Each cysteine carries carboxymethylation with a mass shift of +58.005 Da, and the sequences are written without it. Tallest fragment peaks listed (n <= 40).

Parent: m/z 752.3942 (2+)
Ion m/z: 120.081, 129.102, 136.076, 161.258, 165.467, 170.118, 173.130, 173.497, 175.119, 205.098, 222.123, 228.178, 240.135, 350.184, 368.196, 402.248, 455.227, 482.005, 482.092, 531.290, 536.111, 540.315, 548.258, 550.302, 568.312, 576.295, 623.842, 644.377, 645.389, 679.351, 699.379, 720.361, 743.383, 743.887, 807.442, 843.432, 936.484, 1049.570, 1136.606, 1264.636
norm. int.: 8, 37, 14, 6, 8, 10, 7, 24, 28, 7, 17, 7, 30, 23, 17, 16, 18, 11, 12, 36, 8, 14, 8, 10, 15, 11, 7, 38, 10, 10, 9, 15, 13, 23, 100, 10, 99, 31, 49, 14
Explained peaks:
imm. Y: 136.08
y1: 175.12
b2-H2O: 222.12
b2: 240.14
b3-H2O: 350.18
b3: 368.20
y3: 402.25
b4: 455.23
y4: 531.29
a5: 540.32
b5-H2O: 550.30
b5: 568.31
y5: 644.38
b6-H2O: 679.35
precursor-NH3^2+: 743.89
y6: 807.44
y7: 936.48
y8: 1049.57
y9: 1136.61
Sequence: (-17.03)-QKQSLEYLEQVR
Match confidence: almost certain
Formula: C66H106N18O22 | Monoisotopic mass: 1502.7729 Da | Share of listed intensity explained: 71% | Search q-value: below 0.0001 | Protein match: GTP-binding protein 4 (GTPBP4, Q9BZE4) | Residues: 144-155 | Species: Homo sapiens | Measured neutral mass: 1502.774 Da | Residues whose order the peaks leave open: Q1-K2, Q10-V11

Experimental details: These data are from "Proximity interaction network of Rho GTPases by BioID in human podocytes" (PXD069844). Source species: Homo sapiens. Experimental condition: material: immortalized podocytes, streptavidin pulldown; treatment: BioID bait Cdc42; genotype: wild type. The proteins were cleaved with trypsin. Measurements were performed with Orbitrap Fusion as the instrument.